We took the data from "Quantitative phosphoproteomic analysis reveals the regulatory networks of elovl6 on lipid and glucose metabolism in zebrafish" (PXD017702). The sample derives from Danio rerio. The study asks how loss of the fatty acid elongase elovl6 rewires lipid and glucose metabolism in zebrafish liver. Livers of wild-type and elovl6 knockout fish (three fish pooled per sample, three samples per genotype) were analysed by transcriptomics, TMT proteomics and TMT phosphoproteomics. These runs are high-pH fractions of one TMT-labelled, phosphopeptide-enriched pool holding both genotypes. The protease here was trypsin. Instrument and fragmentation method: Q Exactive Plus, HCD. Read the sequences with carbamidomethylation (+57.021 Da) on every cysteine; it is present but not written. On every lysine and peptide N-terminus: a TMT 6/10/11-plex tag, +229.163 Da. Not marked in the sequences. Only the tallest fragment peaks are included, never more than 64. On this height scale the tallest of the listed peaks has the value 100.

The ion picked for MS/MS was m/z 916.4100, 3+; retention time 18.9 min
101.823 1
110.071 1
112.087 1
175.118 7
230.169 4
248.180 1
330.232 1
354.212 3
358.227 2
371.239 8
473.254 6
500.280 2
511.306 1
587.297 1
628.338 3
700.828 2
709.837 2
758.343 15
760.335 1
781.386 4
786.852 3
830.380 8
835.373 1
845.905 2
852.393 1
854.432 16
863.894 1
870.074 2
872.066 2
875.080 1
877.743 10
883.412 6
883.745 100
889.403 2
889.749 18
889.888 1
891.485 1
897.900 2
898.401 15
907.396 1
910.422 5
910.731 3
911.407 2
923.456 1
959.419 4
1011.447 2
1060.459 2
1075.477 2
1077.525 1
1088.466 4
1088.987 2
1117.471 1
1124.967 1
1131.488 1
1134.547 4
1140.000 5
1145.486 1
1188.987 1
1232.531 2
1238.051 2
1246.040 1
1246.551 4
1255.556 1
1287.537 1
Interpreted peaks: 175.118 (y1 +R); 371.239 (y3 +PV); 500.280 (y4 +E); 628.338 (y5 +Q); 854.432 (y7 +PE); 1232.531 (y11); 358.227 (b1 +Q); 473.254 (b2 +D); 587.297 (b3 +N); 830.380 (b5 +QD); 959.419 (b6 +E); 1088.466 (b7 +E); 1145.486 (b8 +G); 700.828 (b10^2 +VR); 758.343 (b11^2 +D); 786.852 (b12^2 +G); 835.373 (b13^2 +P); 863.894 (b14^2 +G); 1188.987 (b19^2); 354.212 (y3-17); 923.456 (y8-98); 1077.525 (y10-98); 1134.547 (y11-98); 781.386 (y15-98^2); 845.905 (y16-98^2); 1088.987 (y20-98^2); 898.401 (b15-98^2); 1011.447 (b17-98^2); 1075.477 (b18-98^2); 1140.000 (b19-98^2); 1238.051 (b21-98^2); 330.232 (a1); 883.745 (parent-98^3); 910.731 (parent-17^3); 112.087 (R-17 immonium); 230.169 (whole tag)
Best hit: QDNQDEEGVRDGPGS[+79.9663]PEQEPVR [99%]
Error: +1.7 ppm | Share of listed intensity explained: 76% | Backbone bonds with an ion: 17 of 21 | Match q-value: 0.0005 | Protein match: Coiled-coil domain-containing protein 102A (ccdc102a, Q6NZW0) | Measured neutral mass: 2746.208 Da